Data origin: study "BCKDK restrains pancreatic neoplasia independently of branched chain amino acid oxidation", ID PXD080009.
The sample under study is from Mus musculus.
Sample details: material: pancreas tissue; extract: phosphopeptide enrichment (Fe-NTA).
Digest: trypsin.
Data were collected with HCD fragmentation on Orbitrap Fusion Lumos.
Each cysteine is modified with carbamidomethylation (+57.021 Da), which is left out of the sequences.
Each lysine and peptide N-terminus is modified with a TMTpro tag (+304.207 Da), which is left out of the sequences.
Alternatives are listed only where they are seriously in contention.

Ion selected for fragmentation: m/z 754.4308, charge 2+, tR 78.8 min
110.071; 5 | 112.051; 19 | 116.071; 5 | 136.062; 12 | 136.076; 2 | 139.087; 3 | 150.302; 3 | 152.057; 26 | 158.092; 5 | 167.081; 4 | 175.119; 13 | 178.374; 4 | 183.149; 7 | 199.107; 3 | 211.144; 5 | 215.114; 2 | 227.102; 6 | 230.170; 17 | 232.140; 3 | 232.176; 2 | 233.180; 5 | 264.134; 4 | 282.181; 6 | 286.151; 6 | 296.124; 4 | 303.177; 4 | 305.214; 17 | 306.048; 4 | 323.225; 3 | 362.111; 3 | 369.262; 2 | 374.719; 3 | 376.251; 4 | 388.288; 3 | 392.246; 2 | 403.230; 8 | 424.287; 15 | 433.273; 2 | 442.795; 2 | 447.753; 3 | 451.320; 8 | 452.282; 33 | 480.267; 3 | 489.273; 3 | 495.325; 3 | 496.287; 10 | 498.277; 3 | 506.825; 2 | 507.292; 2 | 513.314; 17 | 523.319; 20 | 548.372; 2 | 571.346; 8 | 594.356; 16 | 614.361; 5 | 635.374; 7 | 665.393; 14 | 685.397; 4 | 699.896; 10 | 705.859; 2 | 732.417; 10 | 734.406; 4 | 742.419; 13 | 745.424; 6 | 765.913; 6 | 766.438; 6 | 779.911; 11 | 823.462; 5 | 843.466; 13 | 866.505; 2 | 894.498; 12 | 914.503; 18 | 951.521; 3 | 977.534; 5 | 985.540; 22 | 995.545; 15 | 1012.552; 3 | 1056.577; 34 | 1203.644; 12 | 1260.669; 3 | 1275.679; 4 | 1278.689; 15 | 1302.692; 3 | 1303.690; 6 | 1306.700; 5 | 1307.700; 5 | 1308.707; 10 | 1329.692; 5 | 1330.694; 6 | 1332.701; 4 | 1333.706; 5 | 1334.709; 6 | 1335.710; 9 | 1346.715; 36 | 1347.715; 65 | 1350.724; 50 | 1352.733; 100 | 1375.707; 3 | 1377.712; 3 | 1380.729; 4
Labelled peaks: 1056.577 (y12), 452.282 (b1), 985.540 (y11), 523.319 (b2), 914.503 (y10), 513.314 (y5), 305.214 (whole tag), 594.356 (b3), 424.287 (a1), 995.545 (b8), 665.393 (b4), 175.119 (y1), 843.466 (y9), 742.419 (y8), 894.498 (b7), 496.287 (y5-NH3), 286.151 (y3-NH3), 745.424 (precursor-H2O 2+), 282.181 (int. PIA), 766.438 (b5), 823.462 (b6), 977.534 (b8-H2O), 614.361 (y6), 158.092 (y1-NH3), 303.177 (y3), 685.397 (y7), 232.140 (y2), 495.325 (a2), 215.114 (y2-NH3), 866.505 (a7)
ID: FAAATGATPIAGR
How sure: confident, 99%
Molecular formula: C61[13C]7H111N17[15N]2O19
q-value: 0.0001
Protein: Small ribosomal subunit protein uS2 (Rpsa, P14206)
Location: 90-102
Protein's organism: Mus musculus
Neutral mass: 1506.847 Da
Stretches of unproven order: P9-I10